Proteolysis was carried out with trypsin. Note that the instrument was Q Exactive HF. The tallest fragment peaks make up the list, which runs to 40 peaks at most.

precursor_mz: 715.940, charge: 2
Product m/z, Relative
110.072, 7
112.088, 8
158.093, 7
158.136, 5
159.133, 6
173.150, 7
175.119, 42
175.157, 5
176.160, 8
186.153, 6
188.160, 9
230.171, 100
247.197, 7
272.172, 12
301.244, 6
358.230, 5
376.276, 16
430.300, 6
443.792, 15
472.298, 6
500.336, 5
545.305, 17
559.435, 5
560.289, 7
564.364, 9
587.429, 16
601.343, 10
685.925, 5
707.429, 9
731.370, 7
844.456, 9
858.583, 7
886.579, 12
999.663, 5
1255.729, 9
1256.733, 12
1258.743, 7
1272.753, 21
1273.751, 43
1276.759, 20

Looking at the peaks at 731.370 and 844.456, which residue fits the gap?
The gap equals 113.086 and corresponds to leucine or isoleucine (L/I), which has a residue mass of 113.084.

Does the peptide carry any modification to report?
Yes. Mods: a TMT 6/10/11-plex tag on the N-terminus and a TMT 6/10/11-plex tag on K1.

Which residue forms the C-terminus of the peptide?
R (arginine).

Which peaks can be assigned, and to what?
175.119 = y1 +R, 545.305 = y4 +LQE, 731.370 = y6 +GE, 844.456 = y7 +L, 587.429 = b1 +[TMT6plex]-K[TMT6plex], 886.579 = b4 +LGE, 443.792 = b4^2+, 999.663 = b5 +L, 500.336 = b5^2+, 564.364 = b6^2+ +Q, 158.093 = y1-NH3, 559.435 = a1, 858.583 = a4, 707.429 = parent-NH3^2+, 112.088 = Imm-R-NH3, 230.171 = whole tag

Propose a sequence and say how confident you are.
1. [TMT6plex]-K[TMT6plex]LGELQER (99%)

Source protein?
Golgin subfamily A member 2 (Golga2, Q921M4), residues 583 to 590.